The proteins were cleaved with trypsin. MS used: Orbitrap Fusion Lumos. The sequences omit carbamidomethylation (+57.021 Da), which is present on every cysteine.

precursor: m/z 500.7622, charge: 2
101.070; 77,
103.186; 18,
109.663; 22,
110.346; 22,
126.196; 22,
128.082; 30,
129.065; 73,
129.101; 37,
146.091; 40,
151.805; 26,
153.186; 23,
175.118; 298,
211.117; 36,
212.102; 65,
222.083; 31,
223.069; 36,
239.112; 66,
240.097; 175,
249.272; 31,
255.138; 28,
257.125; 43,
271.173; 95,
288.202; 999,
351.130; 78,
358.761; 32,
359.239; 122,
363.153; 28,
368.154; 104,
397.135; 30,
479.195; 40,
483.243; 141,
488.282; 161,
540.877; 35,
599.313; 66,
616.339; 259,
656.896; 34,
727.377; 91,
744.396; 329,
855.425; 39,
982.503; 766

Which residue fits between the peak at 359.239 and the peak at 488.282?
Delta = 129.043; match: glutamate (E) (residue mass 129.043).

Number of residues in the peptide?
Residue count: 8.

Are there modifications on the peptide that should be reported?
No modification to report.

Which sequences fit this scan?
QQQQEALR
ID confidence: 0.99

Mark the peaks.
101.070 [a1+] | 175.118 [y1+] | 239.112 [b2-H2O+] | 240.097 [b2-NH3+] | 257.125 [b2+] | 271.173 [y2-NH3+] | 288.202 [y2+] | 359.239 [y3+] | 368.154 [b3-NH3+] | 488.282 [y4+] | 599.313 [y5-NH3+] | 616.339 [y5+] | 727.377 [y6-NH3+] | 744.396 [y6+] | 855.425 [y7-NH3+]

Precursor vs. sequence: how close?
Calculation gives m/z 500.7622, hence an error of +0.1 ppm.

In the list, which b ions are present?
b2.

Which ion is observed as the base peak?
The peak at m/z 288.202 is the ion y2+, which here means the last 2 residues (LR), charge 1+.